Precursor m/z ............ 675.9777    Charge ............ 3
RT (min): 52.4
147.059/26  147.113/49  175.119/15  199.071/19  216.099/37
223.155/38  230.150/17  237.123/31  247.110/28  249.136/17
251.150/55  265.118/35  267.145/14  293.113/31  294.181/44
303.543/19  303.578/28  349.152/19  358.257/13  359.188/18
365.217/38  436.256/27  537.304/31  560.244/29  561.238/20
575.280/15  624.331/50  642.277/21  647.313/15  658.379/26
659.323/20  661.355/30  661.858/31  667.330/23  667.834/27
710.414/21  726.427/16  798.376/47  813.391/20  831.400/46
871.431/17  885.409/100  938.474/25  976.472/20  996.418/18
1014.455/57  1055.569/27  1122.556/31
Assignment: QYGQTVATYESC(pam)STAAFK
Posterior probability: 0.99
Alternatives: none in contention
PTMs: propionamide on C12 | Calculated mass: 2024.9150 Da | Matched intensity: 50% | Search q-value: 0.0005 | Protein: Carnitine O-palmitoyltransferase 2, mitochondrial (CPT2, Q2KJB7) | Protein positions: 478-495 | Order not shown by the fragments: Q1-G3, Q4-Y9
Fragment ions:
147.113 → y1
237.123 → internal TY-CO
247.110 → internal TY-H2O
265.118 → internal TY
293.113 → internal YE
294.181 → y2
349.152 → b3
365.217 → y3
436.256 → y4
537.304 → y5
560.244 → b5-H2O
561.238 → b5-NH3
624.331 → y6
659.323 → b6-H2O
798.376 → y7
831.400 → b8-H2O
885.409 → y8
1014.455 → y9

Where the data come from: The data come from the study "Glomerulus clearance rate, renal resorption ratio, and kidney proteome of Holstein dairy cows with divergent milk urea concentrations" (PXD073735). The biological material was derived from Bos taurus. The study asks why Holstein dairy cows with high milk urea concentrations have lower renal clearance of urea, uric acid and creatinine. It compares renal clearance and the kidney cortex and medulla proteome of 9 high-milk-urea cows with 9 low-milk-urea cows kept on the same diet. Sample details: strain: German Holstein; material: kidney cortex and medulla; medium: total mixed ration, 15% crude protein. The sample was digested using trypsin. The instrument in this experiment was Q Exactive HF.